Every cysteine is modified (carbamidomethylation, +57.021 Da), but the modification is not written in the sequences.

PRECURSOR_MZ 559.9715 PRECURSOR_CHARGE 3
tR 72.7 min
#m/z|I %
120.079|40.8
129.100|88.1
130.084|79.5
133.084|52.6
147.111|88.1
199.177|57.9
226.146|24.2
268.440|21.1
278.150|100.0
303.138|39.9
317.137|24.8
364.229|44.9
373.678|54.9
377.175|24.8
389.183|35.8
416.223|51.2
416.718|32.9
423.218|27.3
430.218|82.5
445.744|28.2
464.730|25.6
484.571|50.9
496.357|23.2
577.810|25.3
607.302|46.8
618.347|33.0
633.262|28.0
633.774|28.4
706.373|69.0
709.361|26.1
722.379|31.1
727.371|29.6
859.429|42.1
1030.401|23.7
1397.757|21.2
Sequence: LLHEATGHIVTVEMK
Match confidence: secure, 99%
Next best: n/a
Monoisotopic mass: 1676.8920 Da; Error: +0.4 ppm; Bond coverage: 7 of 14; Stretches of unproven order: L1-H3, E4-G7, T11-E13
Explained peaks:
m/z 129.100: y1-H2O
m/z 130.084: y1-NH3
m/z 147.111: y1
m/z 199.177: a2
m/z 278.150: y2
m/z 364.229: b3
m/z 389.183: y3-H2O
m/z 430.218: b8^2
m/z 577.810: b11-H2O^2
m/z 607.302: y5
m/z 706.373: y6
m/z 722.379: b7
m/z 859.429: b8

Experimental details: Sample details: organism: Nicotiana benthamiana. Proteolysis: trypsin. The fragmentation method was HCD, and the measurements were made on Orbitrap Exploris 480.